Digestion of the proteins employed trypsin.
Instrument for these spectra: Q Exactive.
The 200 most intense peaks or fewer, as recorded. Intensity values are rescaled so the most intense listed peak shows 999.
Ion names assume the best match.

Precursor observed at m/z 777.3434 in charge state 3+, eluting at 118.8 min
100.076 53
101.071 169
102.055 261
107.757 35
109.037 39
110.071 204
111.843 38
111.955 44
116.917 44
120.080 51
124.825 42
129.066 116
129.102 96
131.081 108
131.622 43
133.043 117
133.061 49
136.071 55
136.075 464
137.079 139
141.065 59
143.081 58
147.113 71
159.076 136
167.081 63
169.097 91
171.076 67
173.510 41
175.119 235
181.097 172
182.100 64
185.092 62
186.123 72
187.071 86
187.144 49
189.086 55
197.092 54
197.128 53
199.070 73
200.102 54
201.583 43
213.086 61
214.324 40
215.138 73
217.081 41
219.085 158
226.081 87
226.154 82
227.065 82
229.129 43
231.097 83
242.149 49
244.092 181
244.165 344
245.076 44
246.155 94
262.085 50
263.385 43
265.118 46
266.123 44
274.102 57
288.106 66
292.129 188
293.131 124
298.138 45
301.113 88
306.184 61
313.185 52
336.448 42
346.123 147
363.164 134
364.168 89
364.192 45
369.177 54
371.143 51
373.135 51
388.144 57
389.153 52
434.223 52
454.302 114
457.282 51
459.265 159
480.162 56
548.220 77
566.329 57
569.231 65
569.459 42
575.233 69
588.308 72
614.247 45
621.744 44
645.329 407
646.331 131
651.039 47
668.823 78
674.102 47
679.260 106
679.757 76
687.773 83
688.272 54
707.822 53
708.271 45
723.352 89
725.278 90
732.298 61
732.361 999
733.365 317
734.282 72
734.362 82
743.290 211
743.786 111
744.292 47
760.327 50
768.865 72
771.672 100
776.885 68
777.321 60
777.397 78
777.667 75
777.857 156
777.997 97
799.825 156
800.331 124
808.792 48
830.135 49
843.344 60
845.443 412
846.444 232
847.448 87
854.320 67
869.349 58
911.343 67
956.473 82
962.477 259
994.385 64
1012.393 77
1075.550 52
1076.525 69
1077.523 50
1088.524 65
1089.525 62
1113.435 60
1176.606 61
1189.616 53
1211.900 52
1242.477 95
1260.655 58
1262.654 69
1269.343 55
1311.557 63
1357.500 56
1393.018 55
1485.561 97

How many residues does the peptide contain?
It contains 22 residues.

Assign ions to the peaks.
y(1)+ 175.12
y(2)+ 246.16
y(4)+ 459.27
y(5)+ 588.31
y(6)+ 645.33
y(7)+ 732.36
y(8)+ 845.44
y(10)+ 1088.52
b(2)+ 159.08
b(7)+ 725.28
b(8)+ 854.32
b(9)+ 911.34
b(10)+ 1012.39
b(11)+ 1113.44
b(12)+ 1242.48
b(12)++ 621.74
b(13)+ 1357.50
b(13)++ 679.26
b(14)+ 1485.56
b(14)++ 743.29
b(15)++ 799.83
b(16)++ 843.34
y(2)-NH3+ 229.13
y(9)-NH3+ 956.47
b(2)-H2O+ 141.07
b(10)-H2O+ 994.39
b(11)-H2O++ 548.22
b(14)-H2O++ 734.28
a(2)+ 131.08
precursor-NH3+++ 771.67
int(EG) 187.07
int(SE-CO) 189.09
int(SE-H2O) 199.07
int(TE-H2O) 213.09
int(SE) 217.08
int(ED-H2O) 227.07
int(TE) 231.10
int(QL) 242.15
int(DQ) 244.09
int(ED) 245.08
int(HQ) 266.12
int(SEG) 274.10
int(GEN) 301.11
int(TED) 346.12
int(EDQ) 373.14
int(SGEN) 388.14
Q immonium 101.07
E immonium 102.06
H immonium 110.07
y(6)+ isotope 646.33
b(13)++ isotope 679.76
y(7)+ isotope 733.37
y(7)+ 2nd isotope 734.36
b(14)++ isotope 743.79
b(14)++ 2nd isotope 744.29
b(15)++ isotope 800.33
y(8)+ isotope 846.44
y(8)+ 2nd isotope 847.45
y(10)+ isotope 1089.53

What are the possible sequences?
ASEGDHQEGTTEDQLSGENVAR
Confidence: confident, 99%

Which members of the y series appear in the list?
y1, y2, y4, y5, y6, y7, y8 and y10.